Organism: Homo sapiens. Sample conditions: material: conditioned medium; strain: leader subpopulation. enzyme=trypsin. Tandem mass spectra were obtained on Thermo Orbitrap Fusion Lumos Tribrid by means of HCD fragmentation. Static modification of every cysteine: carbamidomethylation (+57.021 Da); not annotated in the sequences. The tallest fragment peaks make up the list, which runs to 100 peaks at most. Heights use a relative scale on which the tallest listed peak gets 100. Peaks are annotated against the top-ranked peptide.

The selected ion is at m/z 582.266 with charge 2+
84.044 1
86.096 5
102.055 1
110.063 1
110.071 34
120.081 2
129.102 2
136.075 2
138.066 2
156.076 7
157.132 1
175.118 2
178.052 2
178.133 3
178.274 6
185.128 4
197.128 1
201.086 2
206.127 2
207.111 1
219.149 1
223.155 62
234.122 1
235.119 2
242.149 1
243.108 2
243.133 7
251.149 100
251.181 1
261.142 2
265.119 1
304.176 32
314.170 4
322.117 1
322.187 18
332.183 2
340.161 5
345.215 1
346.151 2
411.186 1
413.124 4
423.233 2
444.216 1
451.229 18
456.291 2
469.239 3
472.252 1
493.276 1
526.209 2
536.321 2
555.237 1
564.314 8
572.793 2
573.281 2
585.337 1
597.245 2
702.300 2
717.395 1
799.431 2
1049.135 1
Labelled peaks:
| m/z | ion |
|---|---|
| 84.044 | Q-NH3 immonium |
| 86.096 | L/I immonium |
| 110.071 | H immonium |
| 138.066 | y1-H2O+ |
| 156.076 | y1+ |
| 243.108 | y2+ |
| 340.161 | y3+ |
| 413.124 | b3+ |
| 526.209 | b4+ |
| 597.245 | b5+ |
Putative peptide: DCHLAQVPSH
How sure: 75%
Alternative assignments: something else 25%
Precursor neutral mass: 1162.517 Da